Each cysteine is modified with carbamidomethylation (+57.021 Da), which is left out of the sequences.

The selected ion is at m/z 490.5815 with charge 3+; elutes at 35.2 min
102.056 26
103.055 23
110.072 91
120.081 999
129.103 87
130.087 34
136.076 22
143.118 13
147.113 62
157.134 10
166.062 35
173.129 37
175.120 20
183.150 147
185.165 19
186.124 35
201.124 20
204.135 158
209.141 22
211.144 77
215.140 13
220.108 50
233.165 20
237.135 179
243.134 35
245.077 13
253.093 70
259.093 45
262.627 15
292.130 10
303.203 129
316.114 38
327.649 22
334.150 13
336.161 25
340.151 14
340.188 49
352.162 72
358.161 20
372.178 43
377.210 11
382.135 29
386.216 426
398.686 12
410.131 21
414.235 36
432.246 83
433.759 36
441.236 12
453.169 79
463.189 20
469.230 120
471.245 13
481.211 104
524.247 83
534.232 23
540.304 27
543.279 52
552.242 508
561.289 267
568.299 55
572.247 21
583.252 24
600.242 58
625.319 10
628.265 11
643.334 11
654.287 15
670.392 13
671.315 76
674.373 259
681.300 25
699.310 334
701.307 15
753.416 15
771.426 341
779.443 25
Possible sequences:
#1 VHDEAFPLEEVGK (99%)
Formula: C66H100N16O22
Precursor mass error: +1.9 ppm
Backbone bonds with an ion: 10 of 12
Source protein: Exodeoxyribonuclease III (xthA, A0A6L9JMY2)
Precursor neutral mass: 1468.723 Da
Order taken from the database: V1-H2, E4-A5
Peaks accounted for: y1 (147.11) | y2 (204.14) | y3 (303.20) | y4 (432.25) | y5 (561.29) | y6 (674.37) | y7 (771.43) | y7^2 (386.22) | b2 (237.14) | b3 (352.16) | b5 (552.24) | b6 (699.31) | b7^2 (398.69) | y1-18 (129.10) | y1-17 (130.09) | y2-18 (186.12) | y4-18 (414.24) | y5-18 (543.28) | y7-18 (753.42) | y7-18^2 (377.21) | b3-18 (334.15) | b4-18 (463.19) | b5-18 (534.23) | b6-18 (681.30) | a2 (209.14) | a5 (524.25) | a6 (671.32) | PL-28 internal (183.15) | PL internal (211.14) | LE-28 internal (215.14) | LE internal (243.13) | DE internal (245.08) | HD internal (253.09) | EE internal (259.09) | DEA internal (316.11) | EEV-18 internal (340.15) | PLE internal (340.19) | EEV internal (358.16) | LEE internal (372.18) | HDE internal (382.14) | HDEA internal (453.17) | PLEE internal (469.23) | LEEV internal (471.25) | PLEEV internal (568.30) | PLEEVG internal (625.32) | imm E (102.06) | imm H (110.07) | imm F (120.08)

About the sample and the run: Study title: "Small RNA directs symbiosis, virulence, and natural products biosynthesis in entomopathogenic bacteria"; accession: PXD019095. Sample from Photorhabdus laumondii. Cleavage enzyme: trypsin. MS used: Q Exactive.